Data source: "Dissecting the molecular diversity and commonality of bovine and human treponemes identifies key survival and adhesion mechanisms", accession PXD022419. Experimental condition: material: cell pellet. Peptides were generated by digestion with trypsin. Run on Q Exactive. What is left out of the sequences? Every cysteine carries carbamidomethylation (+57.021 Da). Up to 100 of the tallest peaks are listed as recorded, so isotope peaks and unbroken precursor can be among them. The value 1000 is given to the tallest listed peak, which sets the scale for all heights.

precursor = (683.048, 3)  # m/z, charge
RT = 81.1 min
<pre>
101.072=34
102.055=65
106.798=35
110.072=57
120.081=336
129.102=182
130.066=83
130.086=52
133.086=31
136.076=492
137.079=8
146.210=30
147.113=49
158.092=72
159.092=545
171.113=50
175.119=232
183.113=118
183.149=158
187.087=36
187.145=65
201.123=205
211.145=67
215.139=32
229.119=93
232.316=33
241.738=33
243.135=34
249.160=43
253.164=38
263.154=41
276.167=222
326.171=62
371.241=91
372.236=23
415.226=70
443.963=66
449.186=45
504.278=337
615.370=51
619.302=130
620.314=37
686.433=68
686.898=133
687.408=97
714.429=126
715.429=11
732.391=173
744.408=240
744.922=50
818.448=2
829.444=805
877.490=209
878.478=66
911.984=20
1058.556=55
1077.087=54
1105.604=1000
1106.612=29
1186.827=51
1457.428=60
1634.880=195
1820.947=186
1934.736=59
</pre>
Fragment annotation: 175.119 y1 +R, 276.167 y2 +T, 504.278 y4 +VE, 619.302 y5 +D, 732.391 y6 +L, 829.444 y7 +P, 415.226 y7^2, 215.139 b2 +TL, 371.241 b3 +R, 714.429 b6 +PFV, 877.490 b7 +Y, 1105.604 b9 +LD, 158.092 y1-NH3, 187.145 a2, 686.433 a6, 183.149 internal IP-CO, 201.123 internal LD-CO, 211.145 internal IP, 229.119 internal LD, 326.171 internal DIP, 102.055 Imm-E, 120.081 Imm-F, 136.076 Imm-Y, 137.079 Imm-Y+i, 715.429 b6+i, 1106.612 b9+i
First choice: TLRPFVYLDIPLDVETR (confidence 0.99)
Monoisotopic mass: 2046.1150 Da; Intensity explained: 63%; Bond coverage: 11 of 16; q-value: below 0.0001; Protein: Soluble ligand binding domain-containing protein (HMPREF9195_00262, A0AA87NN48)